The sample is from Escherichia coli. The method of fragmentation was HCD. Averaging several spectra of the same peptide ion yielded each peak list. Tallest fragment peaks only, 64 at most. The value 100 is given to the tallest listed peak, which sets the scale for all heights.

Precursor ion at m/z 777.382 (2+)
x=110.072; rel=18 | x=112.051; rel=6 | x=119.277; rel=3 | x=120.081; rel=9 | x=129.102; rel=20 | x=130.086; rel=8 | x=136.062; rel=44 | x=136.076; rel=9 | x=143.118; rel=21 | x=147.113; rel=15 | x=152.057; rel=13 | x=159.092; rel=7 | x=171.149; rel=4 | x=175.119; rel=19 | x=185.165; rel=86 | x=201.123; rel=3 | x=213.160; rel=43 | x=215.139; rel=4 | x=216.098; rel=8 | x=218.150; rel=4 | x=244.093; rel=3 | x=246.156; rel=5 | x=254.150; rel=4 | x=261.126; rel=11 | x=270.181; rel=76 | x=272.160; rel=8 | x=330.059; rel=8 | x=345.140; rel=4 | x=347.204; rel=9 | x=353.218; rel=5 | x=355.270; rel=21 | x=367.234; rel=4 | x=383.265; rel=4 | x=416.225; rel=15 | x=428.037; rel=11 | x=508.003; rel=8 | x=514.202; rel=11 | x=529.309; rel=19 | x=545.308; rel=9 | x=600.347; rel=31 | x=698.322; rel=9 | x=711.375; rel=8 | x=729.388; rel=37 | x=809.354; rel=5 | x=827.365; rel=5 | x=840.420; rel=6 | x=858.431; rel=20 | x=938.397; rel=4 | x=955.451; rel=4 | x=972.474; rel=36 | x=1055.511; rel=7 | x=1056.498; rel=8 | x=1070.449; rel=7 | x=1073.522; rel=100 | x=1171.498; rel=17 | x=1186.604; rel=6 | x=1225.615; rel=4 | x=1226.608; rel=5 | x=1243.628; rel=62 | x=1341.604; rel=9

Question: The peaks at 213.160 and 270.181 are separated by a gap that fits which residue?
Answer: The distance between the peaks is 57.021, which fits the residue mass of glycine (G), 57.021.

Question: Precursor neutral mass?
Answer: It is 1552.749 Da, since (m/z − 1.00728) × 2 gives that value.

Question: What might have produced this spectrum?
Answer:
* VIGITNEEAIS[Phospho]TAR (0.95)
* VIGITNEEAIST[Phospho]AR (0.05)
The doubt is over which residue is modified.

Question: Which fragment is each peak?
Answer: {"y10-H3PO4": 1073.522, "a2": 185.165, "b3": 270.181, "y12-H3PO4": 1243.628, "b2": 213.160, "y7-H3PO4": 729.388, "y9-H3PO4": 972.474, "y6-H3PO4": 600.347, "a4": 355.270, "y8-H3PO4": 858.431, "y5-H3PO4": 529.309, "y1": 175.119, "y10": 1171.498, "y4-H3PO4": 416.225, "y4": 514.202, "y3": 347.204, "y12": 1341.604, "y6": 698.322, "int. GIT": 272.160, "int. TN": 216.098, "y9": 1070.449, "y11-H3PO4": 1186.604, "y2": 246.156, "y7-H2O": 809.354, "y7": 827.365, "int. GIT-H2O": 254.150, "b4": 383.265, "int. IT": 215.139, "y8-H2O": 938.397, "int. TNE": 345.140, "int. NE": 244.093}

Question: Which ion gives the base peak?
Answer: The annotation at m/z 1073.522 is y10-H3PO4, which stands for the last 10 residues (TNEEAISTAR), charge 1+ after loss of phosphoric acid.

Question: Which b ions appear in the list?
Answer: b2, b3 and b4.

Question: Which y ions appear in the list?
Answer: y1, y2, y3, y4, y6, y7, y9, y10 and y12.

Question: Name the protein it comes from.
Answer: Cysteine synthase A (cysK, P0ABK5), residues 247 to 260.